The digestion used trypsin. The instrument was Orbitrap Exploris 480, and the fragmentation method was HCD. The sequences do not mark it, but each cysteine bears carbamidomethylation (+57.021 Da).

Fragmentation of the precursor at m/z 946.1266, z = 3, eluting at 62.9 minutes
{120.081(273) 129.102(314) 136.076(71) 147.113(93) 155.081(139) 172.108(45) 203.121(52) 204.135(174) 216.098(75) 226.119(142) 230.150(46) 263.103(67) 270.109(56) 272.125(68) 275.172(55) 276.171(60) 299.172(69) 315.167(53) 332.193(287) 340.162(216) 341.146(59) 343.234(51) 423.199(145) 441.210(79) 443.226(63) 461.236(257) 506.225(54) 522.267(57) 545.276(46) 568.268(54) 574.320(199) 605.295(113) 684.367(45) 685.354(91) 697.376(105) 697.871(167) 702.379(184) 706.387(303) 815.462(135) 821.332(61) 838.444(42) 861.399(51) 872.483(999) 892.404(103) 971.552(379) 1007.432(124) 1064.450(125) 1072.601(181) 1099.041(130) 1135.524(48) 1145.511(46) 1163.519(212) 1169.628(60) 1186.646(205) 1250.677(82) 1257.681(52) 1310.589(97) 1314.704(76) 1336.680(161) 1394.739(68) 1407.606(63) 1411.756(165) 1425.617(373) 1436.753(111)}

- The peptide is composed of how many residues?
  The peptide is 28 residues long.

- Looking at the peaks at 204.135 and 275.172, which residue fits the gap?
  Taking the difference yields 71.037, in agreement with alanine (A), residue mass 71.037.

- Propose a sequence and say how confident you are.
  FKDDVTGEN[Deamidated]GVFDPGANTVGLQIEGAGK (99%)

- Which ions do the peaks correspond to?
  {"872.48": "y9", "971.55": "y10", "1425.62": "b13", "129.10": "y1-H2O", "706.39": "y15²⁺", "332.19": "y4", "120.08": "imm F", "461.24": "y5", "340.16": "internal PGAN", "1163.52": "b11", "1186.65": "y12", "574.32": "y6", "702.38": "y7", "1072.60": "y11", "204.14": "y2", "697.87": "y15-NH3²⁺", "1411.76": "y15", "226.12": "internal PGA", "155.08": "internal PG", "815.46": "y8", "1064.45": "b10", "1007.43": "b9", "605.30": "b5", "697.38": "y15-H2O²⁺", "892.40": "b8", "1310.59": "b12", "147.11": "y1", "685.35": "y7-NH3", "441.21": "internal PGANT", "1314.70": "y14", "216.10": "internal NT", "299.17": "internal GLQ", "272.13": "internal N[Deamidated]GV", "1394.74": "y15-NH3", "263.10": "internal FD", "1407.61": "b13-H2O", "443.23": "y5-H2O", "1169.63": "y12-NH3", "276.17": "b2", "341.15": "internal DPGA", "270.11": "internal DPG", "275.17": "y3", "506.23": "b4", "315.17": "y4-NH3", "1257.68": "y13", "1135.52": "a11", "1145.51": "b11-H2O", "684.37": "y7-H2O"}

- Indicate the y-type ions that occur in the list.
  y1, y2, y3, y4, y5, y6, y7, y8, y9, y10, y11, y12, y13, y14 and y15.

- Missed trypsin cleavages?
  1 missed: after K2.